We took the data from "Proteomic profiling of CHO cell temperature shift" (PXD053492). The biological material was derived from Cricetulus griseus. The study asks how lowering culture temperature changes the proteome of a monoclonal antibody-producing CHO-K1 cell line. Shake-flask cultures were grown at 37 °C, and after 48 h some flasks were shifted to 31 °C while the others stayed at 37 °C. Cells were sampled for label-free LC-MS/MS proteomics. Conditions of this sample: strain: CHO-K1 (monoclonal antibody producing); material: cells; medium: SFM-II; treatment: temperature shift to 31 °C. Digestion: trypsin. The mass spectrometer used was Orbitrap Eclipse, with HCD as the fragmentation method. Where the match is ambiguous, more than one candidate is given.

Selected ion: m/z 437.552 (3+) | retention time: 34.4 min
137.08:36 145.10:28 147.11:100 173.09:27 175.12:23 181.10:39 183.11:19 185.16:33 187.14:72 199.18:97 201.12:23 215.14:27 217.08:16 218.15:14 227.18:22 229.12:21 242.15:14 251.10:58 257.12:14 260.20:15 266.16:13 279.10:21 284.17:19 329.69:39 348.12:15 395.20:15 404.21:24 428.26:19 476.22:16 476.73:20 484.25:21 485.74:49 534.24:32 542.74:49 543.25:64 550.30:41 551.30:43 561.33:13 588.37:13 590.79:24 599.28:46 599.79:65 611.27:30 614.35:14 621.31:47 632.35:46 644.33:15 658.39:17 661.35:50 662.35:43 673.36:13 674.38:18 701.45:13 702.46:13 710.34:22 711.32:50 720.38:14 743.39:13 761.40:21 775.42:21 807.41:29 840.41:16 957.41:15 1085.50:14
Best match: ILDETKGDYEK
ID confidence: 98%
Competing matches: none close
Mods: none
Monoisotopic mass: 1309.6402 Da
Matched intensity: 23%
Protein match: Annexin (Anxa1, G3I5L3)
Cleavage: one end was not made by the enzyme
Order not shown by the fragments: D3-E4, T5-K6, G7-E10
Matched peaks:
137.08 36 ?
145.10 28 ?
147.11 100 y1+
173.09 27 ?
175.12 23 ?
181.10 39 ?
183.11 19 ?
185.16 33 ?
187.14 72 ?
199.18 97 a2+
201.12 23 ?
215.14 27 ?
217.08 16 ?
218.15 14 ?
227.18 22 b2+
229.12 21 ?
242.15 14 ?
251.10 58 ?
257.12 14 ?
260.20 15 ?
266.16 13 ?
279.10 21 ?
284.17 19 ?
329.69 39 ?
348.12 15 ?
395.20 15 ?
404.21 24 ?
428.26 19 ?
476.22 16 y8-H2O++
476.73 20 ?
484.25 21 ?
485.74 49 ?
534.24 32 ?
542.74 49 y9++
543.25 64 y9++ isotope
550.30 41 ?
551.30 43 ?
561.33 13 ?
588.37 13 ?
590.79 24 ?
599.28 46 y10++
599.79 65 ?
611.27 30 y5+
614.35 14 ?
621.31 47 ?
632.35 46 ?
644.33 15 ?
658.39 17 ?
661.35 50 ?
662.35 43 ?
673.36 13 ?
674.38 18 ?
701.45 13 ?
702.46 13 ?
710.34 22 ?
711.32 50 ?
720.38 14 ?
743.39 13 ?
761.40 21 ?
775.42 21 ?
807.41 29 ?
840.41 16 y7+
957.41 15 ?
1085.50 14 ?